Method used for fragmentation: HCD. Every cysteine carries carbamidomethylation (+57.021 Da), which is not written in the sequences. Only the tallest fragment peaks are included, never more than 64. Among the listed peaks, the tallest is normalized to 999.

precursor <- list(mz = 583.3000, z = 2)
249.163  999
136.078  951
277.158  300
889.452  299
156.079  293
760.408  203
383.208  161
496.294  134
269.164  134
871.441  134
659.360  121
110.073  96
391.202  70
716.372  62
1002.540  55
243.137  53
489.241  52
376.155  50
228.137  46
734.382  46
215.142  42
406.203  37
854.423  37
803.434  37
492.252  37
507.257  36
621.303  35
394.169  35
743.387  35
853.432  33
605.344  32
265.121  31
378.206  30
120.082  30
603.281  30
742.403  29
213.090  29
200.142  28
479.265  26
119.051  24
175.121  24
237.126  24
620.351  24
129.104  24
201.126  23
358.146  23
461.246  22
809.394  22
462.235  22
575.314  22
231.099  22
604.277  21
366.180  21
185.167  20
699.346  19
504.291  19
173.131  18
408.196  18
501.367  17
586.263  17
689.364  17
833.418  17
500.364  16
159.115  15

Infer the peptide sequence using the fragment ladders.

Precursor neutral mass is 1164.585 Da (m/z 583.3000, charge state 2+).

y series, reading in from the C-terminus, initial value water plus a proton (19.018):
y1 156.079: +137.061 = H
y2 269.164: +113.085 = L/I
y3 383.208: +114.044 = N
y4 496.294: +113.086 = L/I
y5 659.360: +163.066 = Y
y6 760.408: +101.048 = T
y7 889.452: +129.044 = E
y8 1002.540: +113.088 = L/I
Subtract the last y ion from the whole peptide (MH+): 163.05 = Y

b series, read from the N-terminus, starting from a proton (1.007):
b2 277.158: +276.151 = possibly L/I + Y
b3 406.203: +129.045 = E
b4 507.257: +101.054 = T

This spectrum was matched to YLETYLNLH, which has a computed mass of 1164.582 Da. These steps cannot tell L from I.

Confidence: confident
Peaks accounted for:
- H immonium, 110.07
- Y immonium, 136.08
- y1, 156.08
- internal LN-CO, 200.14
- internal ET-H2O, 213.09
- internal LE-CO, 215.14
- internal LN, 228.14
- internal ET, 231.10
- internal TY-CO, 237.13
- internal LE, 243.14
- a2, 249.16
- internal TY, 265.12
- y2, 269.16
- b2, 277.16
- y3-NH3, 366.18
- a3, 378.21
- y3, 383.21
- internal YLN, 391.20
- b3, 406.20
- y4-NH3, 479.27
- b4-H2O, 489.24
- internal TYLN, 492.25
- y4, 496.29
- internal YLNL, 504.29
- b4, 507.26
- y5, 659.36
- y6-H2O, 742.40
- y6-NH3, 743.39
- y6, 760.41
- y7-H2O, 871.44
- y7, 889.45
- y8, 1002.54